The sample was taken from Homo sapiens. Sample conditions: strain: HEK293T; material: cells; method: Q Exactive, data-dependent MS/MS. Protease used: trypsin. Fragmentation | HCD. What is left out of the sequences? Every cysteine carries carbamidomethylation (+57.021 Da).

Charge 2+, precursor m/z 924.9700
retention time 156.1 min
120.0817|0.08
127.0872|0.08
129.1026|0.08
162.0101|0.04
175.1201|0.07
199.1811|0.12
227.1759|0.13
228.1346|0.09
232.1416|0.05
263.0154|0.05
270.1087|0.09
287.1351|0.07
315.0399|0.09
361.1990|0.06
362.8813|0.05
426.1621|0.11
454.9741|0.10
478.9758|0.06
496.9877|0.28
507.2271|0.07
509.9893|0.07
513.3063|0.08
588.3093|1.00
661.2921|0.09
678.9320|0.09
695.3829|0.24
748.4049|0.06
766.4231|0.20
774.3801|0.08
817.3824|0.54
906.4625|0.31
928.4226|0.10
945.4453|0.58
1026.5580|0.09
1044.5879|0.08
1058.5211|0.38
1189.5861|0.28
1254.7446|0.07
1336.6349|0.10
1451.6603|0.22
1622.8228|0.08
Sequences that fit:
#1 [Carbamyl]-IIKDFMIQGGDPTGTGR | 0.90
#2 IIK[Carbamyl]DFMIQGGDPTGTGR | 0.10
The doubt is over which residue is modified.
Theoretical neutral mass: 1847.9200 Da
Error: +3.0 ppm
Cleavages seen: 9 of 16
Protein: Peptidyl-prolyl cis-trans isomerase-like 1 (PPIL1, Q9Y3C6)
Location: 56-72
Species: Homo sapiens
Precursor neutral mass: 1847.925 Da
Residues whose order the peaks leave open: I1-K3, G9-D11, P12-T15
Ions assigned under the best match: 120.0817: Imm-F, 129.1026: a1, 175.1201: y1, 232.1416: y2, 270.1087: internal-GDP, 507.2271: internal-DFMI, 513.3063: b4, 588.3093: y6, 774.3801: b6-NH3, 817.3824: y9, 928.4226: y10-NH3, 945.4453: y10, 1058.5211: y11, 1189.5861: y12, 1336.6349: y13, 1451.6603: y14